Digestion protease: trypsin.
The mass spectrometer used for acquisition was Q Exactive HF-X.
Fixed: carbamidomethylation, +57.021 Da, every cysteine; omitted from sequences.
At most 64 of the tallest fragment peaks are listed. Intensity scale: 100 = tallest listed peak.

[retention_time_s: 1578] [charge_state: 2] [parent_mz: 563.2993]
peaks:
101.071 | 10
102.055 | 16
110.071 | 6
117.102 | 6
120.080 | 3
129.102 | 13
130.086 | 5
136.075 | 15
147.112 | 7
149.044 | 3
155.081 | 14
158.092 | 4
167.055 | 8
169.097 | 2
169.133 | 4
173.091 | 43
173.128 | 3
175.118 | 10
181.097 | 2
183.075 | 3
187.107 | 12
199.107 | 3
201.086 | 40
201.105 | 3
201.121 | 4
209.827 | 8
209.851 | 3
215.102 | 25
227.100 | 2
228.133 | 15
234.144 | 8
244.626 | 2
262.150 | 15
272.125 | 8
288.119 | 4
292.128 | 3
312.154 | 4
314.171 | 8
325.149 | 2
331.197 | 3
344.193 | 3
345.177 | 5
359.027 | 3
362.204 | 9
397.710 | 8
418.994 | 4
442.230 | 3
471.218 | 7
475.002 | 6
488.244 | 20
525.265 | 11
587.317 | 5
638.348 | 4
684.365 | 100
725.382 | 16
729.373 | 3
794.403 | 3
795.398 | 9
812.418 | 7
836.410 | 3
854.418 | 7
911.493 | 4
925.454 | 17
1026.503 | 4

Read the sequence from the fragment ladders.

The precursor is at m/z 563.2993, its charge is 2+, and its neutral mass is 1124.584 Da.

y ladder as read from the C-terminus, with water plus a proton (19.018) as the base:
y1 175.118: +156.100 = R
y2 262.150: +87.032 = S
y4 488.244: +226.094 = tentatively E + P, order unknown
y5 587.317: +99.073 = V
y6 684.365: +97.048 = P
y7 812.418: +128.053 = Q
y8 911.493: +99.075 = V
Last y -> MH+ (whole peptide): 214.10 = tentatively D + V, order unknown

b ions read from the N-terminal end; the starting point is a proton (1.007):
b2 215.102: +214.095 = tentatively D + V, order unknown
b3 314.171: +99.069 = V
b4 442.230: +128.059 = Q
b6 638.348: +196.118 = tentatively P + V, order unknown

That gives <gap 214.095>VQPV<gap 226.094>SR; these steps do not settle the rest.

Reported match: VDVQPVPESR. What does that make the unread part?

The gap of 214.095 is VD, calculated 214.095.
The gap of 226.094 is PE, calculated 226.095.
Total: 1124.583 Da calculated, 1124.584 Da from the precursor.

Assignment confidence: confident, 99%
Fragment annotation:
y(1)	175.118
y(2)	262.150
y(4)	488.244
y(5)	587.317
y(6)	684.365
y(7)	812.418
y(8)	911.493
b(2)	215.102
b(3)	314.171
b(4)	442.230
b(6)	638.348
y(1)-17	158.092
y(4)-17	471.218
y(7)-18	794.403
y(7)-17	795.398
y(7)-18^2	397.710
a(2)	187.107
int PE-28	199.107
int PE	227.100
int VQ	228.133
imm Q	101.071
imm E	102.055
Probably mixed in: AEAESLYQSK/2 at m/z 563.27, with y(1) 147.112, b(2) 201.086, y(2) 234.144, b(3) 272.125, y(3) 362.204, y(4) 525.265, y(6) 725.382, y(7) 854.418, y(8) 925.454